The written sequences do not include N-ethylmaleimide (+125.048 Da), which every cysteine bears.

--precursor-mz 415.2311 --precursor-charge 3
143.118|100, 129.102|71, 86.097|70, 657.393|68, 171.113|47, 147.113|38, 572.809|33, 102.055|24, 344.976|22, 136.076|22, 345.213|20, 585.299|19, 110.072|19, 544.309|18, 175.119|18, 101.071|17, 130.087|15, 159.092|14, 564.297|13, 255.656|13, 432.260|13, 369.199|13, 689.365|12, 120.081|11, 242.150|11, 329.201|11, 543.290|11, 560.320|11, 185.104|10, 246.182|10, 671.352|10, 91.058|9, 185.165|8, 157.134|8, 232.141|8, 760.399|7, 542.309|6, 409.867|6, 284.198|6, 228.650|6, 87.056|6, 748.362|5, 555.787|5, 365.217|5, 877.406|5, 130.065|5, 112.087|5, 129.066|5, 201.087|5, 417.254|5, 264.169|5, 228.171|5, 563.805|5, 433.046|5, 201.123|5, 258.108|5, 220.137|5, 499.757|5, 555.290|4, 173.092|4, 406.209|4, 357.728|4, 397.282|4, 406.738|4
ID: VKQQAEQWVK [99%]
Molecular formula: C56H90N16O16
Calculated monoisotopic mass: 1242.6721 Da
Precursor error: -0.5 ppm
Intensity explained: 33%
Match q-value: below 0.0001
Protein: rRNA biogenesis protein RRP5 (Rrp5, Q9VC94)
Observed mass: 1242.671 Da
Order taken from the database: none
Peak labels: 129.102 y1-18 | 147.113 y1 | 572.809 y9(2+) | 102.055 imm(E) | 101.071 imm(Q) | 130.087 y1-17 | 159.092 imm(W) | 564.297 y9-17(2+) | 432.260 y3 | 689.365 y5 | 543.290 y4-17 | 560.320 y4 | 246.182 y2 | 671.352 y5-18 | 760.399 y6 | 542.309 y4-18 | 228.171 b2 | 563.805 y9-18(2+) | 499.757 b8(2+)

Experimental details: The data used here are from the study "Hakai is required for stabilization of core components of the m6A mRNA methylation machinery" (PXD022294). Material from Drosophila melanogaster was analysed. Experimental condition: strain: S2R+; material: cells; genotype: control knockdown (lacZ dsRNA). The sample was digested using trypsin. Instrument = Q Exactive Plus; fragmentation = HCD.